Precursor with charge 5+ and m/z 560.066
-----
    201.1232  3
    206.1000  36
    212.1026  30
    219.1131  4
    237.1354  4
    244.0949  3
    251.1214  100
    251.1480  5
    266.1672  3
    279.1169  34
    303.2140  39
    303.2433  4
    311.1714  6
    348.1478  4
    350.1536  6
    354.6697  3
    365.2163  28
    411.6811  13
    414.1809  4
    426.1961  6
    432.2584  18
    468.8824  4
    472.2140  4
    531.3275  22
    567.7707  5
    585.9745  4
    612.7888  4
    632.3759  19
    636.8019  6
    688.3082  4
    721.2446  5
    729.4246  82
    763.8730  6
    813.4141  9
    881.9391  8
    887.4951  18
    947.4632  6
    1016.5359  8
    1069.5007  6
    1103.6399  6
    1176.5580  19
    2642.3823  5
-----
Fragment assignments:
- 303.2140: y(2) +KR
- 432.2584: y(3) +E
- 531.3275: y(4) +V
- 266.1672: y(4)++
- 632.3759: y(5) +T
- 729.4246: y(6) +P
- 365.2163: y(6)++
- 887.4951: y(8) +GT
- 1016.5359: y(9) +E
- 1176.5580: y(10) +C[Carbamidomethyl]
- 763.8730: y(13)++ +VNH
- 813.4141: y(14)++ +V
- 881.9391: y(15)++ +H
- 947.4632: y(16)++ +M
- 279.1169: b(2) +MF
- 350.1536: b(3) +A
- 251.1214: a(2)
- 201.1232: TV internal
- 212.1026: PN internal
- 219.1131: FA internal
- 237.1354: HV internal
- 244.0949: DQ internal
- 311.1714: PNV internal
- 426.1961: PNVD internal
Possible identities:
- MFAPNVDQMHVVNHC[Carbamidomethyl]EGTPTVEKR - confident, 99%
PTMs: carbamidomethylation on C15 | Monoisotopic mass: 2795.2942 Da | Intensity explained: 80% | Backbone bonds with an ion: 14 of 23 | Protein: Glutamine amidotransferase-like class 1 domain-containing protein 3, mitochondrial (LOC106612300, A0A1S3SWU6) | Location: 39-62 | Protein's organism: Salmo salar | Residues whose order the peaks leave open: M1-F2, P4-Q8, V12-H14, G17-T18, K23-R24

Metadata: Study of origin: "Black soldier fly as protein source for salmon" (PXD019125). The biological material was derived from Salmo salar. Sample conditions: material: skin mucus; time: 7 weeks of feeding. The peptides come from proteins digested with trypsin. Instrument: Q Exactive; fragmentation: HCD.